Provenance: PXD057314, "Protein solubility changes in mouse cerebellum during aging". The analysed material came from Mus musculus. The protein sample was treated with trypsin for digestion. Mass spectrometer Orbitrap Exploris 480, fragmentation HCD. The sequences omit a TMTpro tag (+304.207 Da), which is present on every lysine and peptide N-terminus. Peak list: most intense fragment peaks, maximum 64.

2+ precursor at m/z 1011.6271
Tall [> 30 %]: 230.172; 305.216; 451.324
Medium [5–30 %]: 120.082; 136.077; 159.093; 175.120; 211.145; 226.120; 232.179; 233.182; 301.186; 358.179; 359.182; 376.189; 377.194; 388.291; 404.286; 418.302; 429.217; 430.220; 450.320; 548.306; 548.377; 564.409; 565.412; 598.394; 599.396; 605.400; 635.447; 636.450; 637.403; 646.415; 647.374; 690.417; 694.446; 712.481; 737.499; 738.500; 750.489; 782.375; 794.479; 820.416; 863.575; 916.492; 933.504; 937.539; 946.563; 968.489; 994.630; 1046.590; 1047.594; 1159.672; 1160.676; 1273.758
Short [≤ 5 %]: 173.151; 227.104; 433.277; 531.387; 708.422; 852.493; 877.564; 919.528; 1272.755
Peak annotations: 159.09: imm. W, 305.22: tag ion, 433.28: b1, 451.32: y1, 548.31: b2, 637.40: y2, 750.49: y3, 820.42: b5, 863.58: y4, 933.50: b6, 1046.59: b7, 1047.59: b7 iso1, 1159.67: b8, 1272.76: b9, 1273.76: b9 iso1
Assignment: QDANSLLILLWK - confident
PTMs: only the fixed ones; Chemical formula: C82[13C]14H158N18[15N]4O24; Precursor mass error: +11.2 ppm; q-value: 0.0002; Protein match: Delta and Notch-like epidermal growth factor-related receptor (Dner, Q8JZM4); Residues: 230-241; Protein's organism: Mus musculus; Order not fixed by the main ion series: A3-S5